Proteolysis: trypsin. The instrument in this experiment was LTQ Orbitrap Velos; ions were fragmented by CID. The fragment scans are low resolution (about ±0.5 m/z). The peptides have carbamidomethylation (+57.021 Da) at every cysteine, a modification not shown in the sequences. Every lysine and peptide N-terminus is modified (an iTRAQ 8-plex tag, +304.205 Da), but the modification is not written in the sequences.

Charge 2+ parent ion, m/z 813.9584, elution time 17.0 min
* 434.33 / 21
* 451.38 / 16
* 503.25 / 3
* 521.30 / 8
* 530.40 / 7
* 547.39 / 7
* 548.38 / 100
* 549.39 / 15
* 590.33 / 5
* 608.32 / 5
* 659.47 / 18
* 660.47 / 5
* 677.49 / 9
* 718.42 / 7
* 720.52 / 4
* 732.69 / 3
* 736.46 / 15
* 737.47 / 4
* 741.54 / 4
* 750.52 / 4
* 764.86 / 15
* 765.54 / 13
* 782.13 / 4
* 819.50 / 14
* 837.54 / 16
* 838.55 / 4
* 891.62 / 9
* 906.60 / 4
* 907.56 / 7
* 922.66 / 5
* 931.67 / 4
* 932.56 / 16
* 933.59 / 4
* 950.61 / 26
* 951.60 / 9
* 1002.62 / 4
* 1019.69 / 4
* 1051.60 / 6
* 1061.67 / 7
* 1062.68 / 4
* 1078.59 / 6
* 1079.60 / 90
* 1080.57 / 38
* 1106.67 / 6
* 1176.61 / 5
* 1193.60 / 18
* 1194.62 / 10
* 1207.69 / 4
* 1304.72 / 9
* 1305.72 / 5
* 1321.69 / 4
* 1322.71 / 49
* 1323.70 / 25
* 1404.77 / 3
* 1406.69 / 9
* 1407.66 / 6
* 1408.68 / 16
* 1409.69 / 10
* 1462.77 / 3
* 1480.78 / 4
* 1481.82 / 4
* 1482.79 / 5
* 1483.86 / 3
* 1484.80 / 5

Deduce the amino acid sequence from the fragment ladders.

With m/z 813.9584 and charge 2+, the precursor has a neutral mass of 1625.902 Da.

Beginning at water plus a proton (19.018), read the y ions from the C-terminus:
y1 451.38: +432.36 = K(+304.21)
y2 548.38: +97.00 = P
y3 677.49: +129.11 = E
y5 891.62: +214.13 = a gap that could be D + V, or L/I + T
y6 1019.69: +128.07 = Q
y7 1106.67: +86.98 = S
y8 1193.60: +86.93 = S
Gap from the last y ion to MH+: 433.31 = E with the terminal +304.21

b ladder as read from the N-terminus, with a proton (1.007) as the base:
b1 434.33: +433.32 = E with the terminal +304.21
b2 521.30: +86.97 = S
b3 608.32: +87.02 = S
b4 736.46: +128.14 = Q
b5 837.54: +101.08 = T
b6 950.61: +113.07 = L/I
b7 1079.60: +128.99 = E
From the last b ion to the whole peptide (MH+ - H2O): 529.30 = a gap that could be K(+304.21) + P

The sequence assigned to this spectrum is ESSQTIEPK, and its computed mass is 1625.909 Da. Note that the steps do not separate L from I.

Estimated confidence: very high
Identified fragments: 548.38 (y2) | 1079.60 (b7) | 1080.57 (b7 isotope) | 950.61 (b6) | 434.33 (b1) | 659.47 (y3-H2O) | 1193.60 (y8) | 837.54 (b5) | 932.56 (b6-H2O) | 451.38 (y1) | 549.39 (y2 isotope) | 736.46 (b4) | 819.50 (b5-H2O) | 1194.62 (y8 isotope) | 677.49 (y3) | 951.60 (b6 isotope) | 891.62 (y5) | 521.30 (b2) | 1061.67 (b7-H2O) | 530.40 (y2-H2O) | 718.42 (b4-H2O) | 1051.60 (a7) | 1106.67 (y7) | 608.32 (b3) | 590.33 (b3-H2O) | 922.66 (a6) | 1019.69 (y6) | 838.55 (b5 isotope) | 737.47 (b4 isotope) | 1002.62 (y6-NH3) | 503.25 (b2-H2O)